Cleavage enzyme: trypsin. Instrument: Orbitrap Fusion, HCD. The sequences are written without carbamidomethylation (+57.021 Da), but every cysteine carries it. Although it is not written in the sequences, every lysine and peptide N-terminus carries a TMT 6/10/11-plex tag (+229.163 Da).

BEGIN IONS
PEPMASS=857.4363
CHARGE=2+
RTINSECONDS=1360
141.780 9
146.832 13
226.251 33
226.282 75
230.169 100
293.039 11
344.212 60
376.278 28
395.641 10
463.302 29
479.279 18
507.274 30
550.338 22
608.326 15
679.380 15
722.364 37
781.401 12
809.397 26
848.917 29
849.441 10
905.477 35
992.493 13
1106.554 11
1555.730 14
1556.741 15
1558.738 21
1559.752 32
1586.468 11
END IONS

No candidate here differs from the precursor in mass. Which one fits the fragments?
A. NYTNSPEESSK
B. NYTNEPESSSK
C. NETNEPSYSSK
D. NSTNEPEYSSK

Chosen: A (NYTNSPEESSK). Totals of matched b and y ions: 12 for A, 9 for B, 4 for C and 4 for D.

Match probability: 99%
Labelled peaks:
230.17,tag ion
344.21,b1
722.36,b4
905.48,y6
507.27,b2
463.30,y2
848.92,p-NH3 2+
376.28,y1
809.40,b5
550.34,y3
479.28,a2
608.33,b3
679.38,y4
992.49,y7
781.40,a5
1106.55,y8